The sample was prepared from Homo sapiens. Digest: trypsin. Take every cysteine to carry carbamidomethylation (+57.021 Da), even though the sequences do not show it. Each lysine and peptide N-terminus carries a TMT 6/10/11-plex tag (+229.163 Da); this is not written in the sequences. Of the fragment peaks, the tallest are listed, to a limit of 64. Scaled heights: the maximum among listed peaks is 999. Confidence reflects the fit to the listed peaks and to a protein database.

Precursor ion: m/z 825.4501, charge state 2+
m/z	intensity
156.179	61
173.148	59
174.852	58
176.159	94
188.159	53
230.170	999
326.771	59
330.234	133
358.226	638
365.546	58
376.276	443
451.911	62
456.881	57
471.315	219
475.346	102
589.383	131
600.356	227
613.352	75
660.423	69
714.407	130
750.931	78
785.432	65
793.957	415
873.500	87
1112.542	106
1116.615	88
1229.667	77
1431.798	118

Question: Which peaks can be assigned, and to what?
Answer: 376.276 y1 +K, 475.346 y2 +V, 589.383 y3 +N, 660.423 y4 +A, 358.226 b1 +Q, 471.315 b2 +L, 600.356 b3 +E, 714.407 b4 +N, 330.234 a1, 230.170 cleaved tag

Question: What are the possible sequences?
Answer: QLENM(+15.99)EANVK (very high)

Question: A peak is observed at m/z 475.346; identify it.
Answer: Identity of m/z 475.346: y2 - the last 2 residues (VK), charge 1+.